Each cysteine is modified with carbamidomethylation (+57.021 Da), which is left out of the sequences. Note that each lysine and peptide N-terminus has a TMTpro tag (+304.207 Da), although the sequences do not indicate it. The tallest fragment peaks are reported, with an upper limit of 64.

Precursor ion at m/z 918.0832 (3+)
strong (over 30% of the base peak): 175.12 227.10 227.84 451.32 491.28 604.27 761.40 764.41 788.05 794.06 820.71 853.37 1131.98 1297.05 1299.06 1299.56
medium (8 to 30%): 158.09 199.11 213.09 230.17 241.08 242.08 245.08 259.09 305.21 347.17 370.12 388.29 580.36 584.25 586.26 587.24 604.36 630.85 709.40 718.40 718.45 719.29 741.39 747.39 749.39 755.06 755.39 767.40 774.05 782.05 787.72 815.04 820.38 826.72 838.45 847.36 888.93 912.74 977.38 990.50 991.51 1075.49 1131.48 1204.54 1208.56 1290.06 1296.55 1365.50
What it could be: {"ADLLQREEEEEEEEDQEGDR": 0.90}
Modified residues: only the fixed ones
Formula: C104[13C]7H175N29[15N]2O50
Matched intensity: 22%
Cleavages seen: 7 of 19
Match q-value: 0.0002
Protein: Periodic tryptophan protein 2 homolog (PWP2, Q15269)
Protein's organism: Homo sapiens
Residues the ladder does not order: A1-D2, L4-E12, Q16-E17, G18-D19
Fragment ions: y1-17 (158.09) | y1 (175.12) | intact tag (305.21) | y3 (347.17) | b2 (491.28) | y5-18 (586.26) | y5-17 (587.24) | y5 (604.27) | b3 (604.36) | y6 (719.29) | y8 (977.38) | y18^2 (1131.48)

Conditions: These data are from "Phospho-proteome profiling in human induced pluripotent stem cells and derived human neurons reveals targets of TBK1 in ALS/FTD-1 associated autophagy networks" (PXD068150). Taxonomy: Homo sapiens. Recorded for this sample: method: TMTpro 18-plex, Orbitrap HCD MS2. Enzymatic digestion was performed using trypsin. Tandem mass spectra were obtained by HCD.